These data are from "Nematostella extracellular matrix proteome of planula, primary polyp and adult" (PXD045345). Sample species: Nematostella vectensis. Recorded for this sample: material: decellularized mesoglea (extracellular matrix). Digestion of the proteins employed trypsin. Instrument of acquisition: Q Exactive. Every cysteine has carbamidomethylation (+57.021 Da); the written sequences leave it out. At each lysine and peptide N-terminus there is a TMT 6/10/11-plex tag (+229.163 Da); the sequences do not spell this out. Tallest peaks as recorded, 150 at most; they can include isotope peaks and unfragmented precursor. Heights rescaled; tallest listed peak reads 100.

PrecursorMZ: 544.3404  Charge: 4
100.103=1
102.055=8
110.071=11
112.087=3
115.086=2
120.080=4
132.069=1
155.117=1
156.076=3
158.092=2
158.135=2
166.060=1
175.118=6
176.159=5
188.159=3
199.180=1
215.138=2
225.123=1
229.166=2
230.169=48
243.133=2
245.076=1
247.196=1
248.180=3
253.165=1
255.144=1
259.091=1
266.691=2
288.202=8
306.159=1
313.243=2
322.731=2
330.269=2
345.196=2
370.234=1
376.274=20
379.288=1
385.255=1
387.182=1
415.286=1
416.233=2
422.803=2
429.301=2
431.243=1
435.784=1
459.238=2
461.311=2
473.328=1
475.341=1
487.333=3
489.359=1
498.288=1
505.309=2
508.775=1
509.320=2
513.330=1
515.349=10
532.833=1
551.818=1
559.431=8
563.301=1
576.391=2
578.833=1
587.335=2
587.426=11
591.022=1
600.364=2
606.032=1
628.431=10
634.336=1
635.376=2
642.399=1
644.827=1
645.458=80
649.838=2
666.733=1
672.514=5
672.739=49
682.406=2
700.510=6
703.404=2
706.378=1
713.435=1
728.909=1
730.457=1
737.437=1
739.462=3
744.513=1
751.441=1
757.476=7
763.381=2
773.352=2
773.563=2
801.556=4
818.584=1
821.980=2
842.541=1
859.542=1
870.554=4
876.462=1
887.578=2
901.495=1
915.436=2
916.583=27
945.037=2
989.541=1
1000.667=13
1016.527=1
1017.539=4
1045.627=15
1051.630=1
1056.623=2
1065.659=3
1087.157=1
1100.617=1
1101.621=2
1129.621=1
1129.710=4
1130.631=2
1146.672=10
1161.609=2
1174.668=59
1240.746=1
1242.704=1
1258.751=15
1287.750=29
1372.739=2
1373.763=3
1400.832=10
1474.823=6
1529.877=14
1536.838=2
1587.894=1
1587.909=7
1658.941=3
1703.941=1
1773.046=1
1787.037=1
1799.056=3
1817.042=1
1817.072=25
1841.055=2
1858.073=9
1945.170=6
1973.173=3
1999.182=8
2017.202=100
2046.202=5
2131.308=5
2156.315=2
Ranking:
#1 KLTDEEILELRK	confident, 99%
PTMs: only the fixed ones | Molecular formula: C89[13C]12H175N20[15N]3O28 | Precursor error: +1.6 ppm | Share of listed intensity explained: 54% | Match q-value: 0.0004 | Stretches of unproven order: none
Ions assigned:
645.458 → y3
1174.668 → b6
230.169 → intact tag
1287.750 → b7
916.583 → b4
376.274 → y1
1045.627 → b5
1258.751 → y8
1529.877 → b9
1000.667 → y6
587.426 → b1
515.349 → y2-NH3
1146.672 → a6
628.431 → y3-NH3
1400.832 → b8
102.055 → E immonium
559.431 → a1
757.476 → y4-NH3
1587.909 → y11
1474.823 → y10
700.510 → b2
672.514 → a2
1129.710 → y7
801.556 → b3
870.554 → y5-NH3
1799.056 → b11
112.087 → R-NH3 immonium
215.138 → int(LT)
266.691 → y2++
773.563 → a3
243.133 → int(EI)
887.578 → y5
635.376 → b7-H2O++
821.980 → b10++
600.364 → b11+++
578.833 → b6-H2O++
225.123 → int(EI-H2O)
435.784 → y5-NH3++
259.091 → int(EE)
245.076 → int(DE)
1240.746 → y8-H2O
728.909 → y10-H2O++